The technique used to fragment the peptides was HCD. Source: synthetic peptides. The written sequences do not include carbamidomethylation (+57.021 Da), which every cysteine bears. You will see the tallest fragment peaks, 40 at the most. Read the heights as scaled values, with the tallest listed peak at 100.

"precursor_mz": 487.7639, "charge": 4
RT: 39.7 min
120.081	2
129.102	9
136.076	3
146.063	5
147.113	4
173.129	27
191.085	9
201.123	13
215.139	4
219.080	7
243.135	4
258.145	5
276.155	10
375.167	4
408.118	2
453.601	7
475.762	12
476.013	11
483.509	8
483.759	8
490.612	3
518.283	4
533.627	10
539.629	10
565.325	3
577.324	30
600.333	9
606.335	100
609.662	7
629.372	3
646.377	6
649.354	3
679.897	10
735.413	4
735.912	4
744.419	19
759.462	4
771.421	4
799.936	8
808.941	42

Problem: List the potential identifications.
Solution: {"MSLEETKEQILKLEEK": "99%"}

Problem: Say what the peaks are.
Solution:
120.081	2 [none]
129.102	9 [y1-H2O]
136.076	3 [none]
146.063	5 [none]
147.113	4 [y1]
173.129	27 [SL-CO internal]
191.085	9 [a2]
201.123	13 [SL internal]
215.139	4 [LE-CO internal]
219.080	7 [b2]
243.135	4 [LE internal]
258.145	5 [y2-H2O]
276.155	10 [y2]
375.167	4 [none]
408.118	2 [none]
453.601	7 [y11+++]
475.762	12 [none]
476.013	11 [none]
483.509	8 [p-NH3++++]
483.759	8 [p-NH3++++ 13C]
490.612	3 [none]
518.283	4 [y4]
533.627	10 [none]
539.629	10 [y13+++]
565.325	3 [y9++]
577.324	30 [y14+++]
600.333	9 [none]
606.335	100 [y15+++]
609.662	7 [none]
629.372	3 [y10++]
646.377	6 [y5]
649.354	3 [none]
679.897	10 [y11++]
735.413	4 [y12-H2O++]
735.912	4 [y12-NH3++]
744.419	19 [y12++]
759.462	4 [y6]
771.421	4 [none]
799.936	8 [y13-H2O++]
808.941	42 [y13++]

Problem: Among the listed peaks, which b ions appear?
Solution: b2.

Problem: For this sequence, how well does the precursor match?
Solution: Taking 487.7631 as the calculated m/z, the error equals +1.6 ppm.

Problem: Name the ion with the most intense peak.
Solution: What appears at m/z 606.335 is y15+++, namely the last 15 residues (SLEETKEQILKLEEK), charge 3+.